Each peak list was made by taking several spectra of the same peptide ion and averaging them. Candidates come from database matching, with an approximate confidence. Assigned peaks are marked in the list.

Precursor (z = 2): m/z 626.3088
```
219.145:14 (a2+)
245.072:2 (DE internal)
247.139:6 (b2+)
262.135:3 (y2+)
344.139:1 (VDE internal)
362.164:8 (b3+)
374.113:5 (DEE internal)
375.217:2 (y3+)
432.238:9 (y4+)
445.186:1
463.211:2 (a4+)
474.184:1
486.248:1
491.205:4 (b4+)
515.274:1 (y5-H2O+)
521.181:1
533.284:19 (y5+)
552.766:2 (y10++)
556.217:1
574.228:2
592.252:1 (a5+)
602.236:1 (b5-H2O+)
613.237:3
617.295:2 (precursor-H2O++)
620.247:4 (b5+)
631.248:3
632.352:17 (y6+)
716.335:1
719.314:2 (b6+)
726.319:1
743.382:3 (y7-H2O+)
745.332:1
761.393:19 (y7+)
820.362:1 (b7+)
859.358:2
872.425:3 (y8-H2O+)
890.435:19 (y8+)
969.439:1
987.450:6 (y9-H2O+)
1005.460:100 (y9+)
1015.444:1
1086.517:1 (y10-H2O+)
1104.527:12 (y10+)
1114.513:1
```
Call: FVDEEVTGLDK [99%]
Modifications: none
Chemical formula: C55H86N12O21
Calculated monoisotopic mass: 1250.6030 Da
Matched intensity: 92%
Cleavages seen: 9 of 10

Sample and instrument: Derived from Zea mays. Frag. method: CID.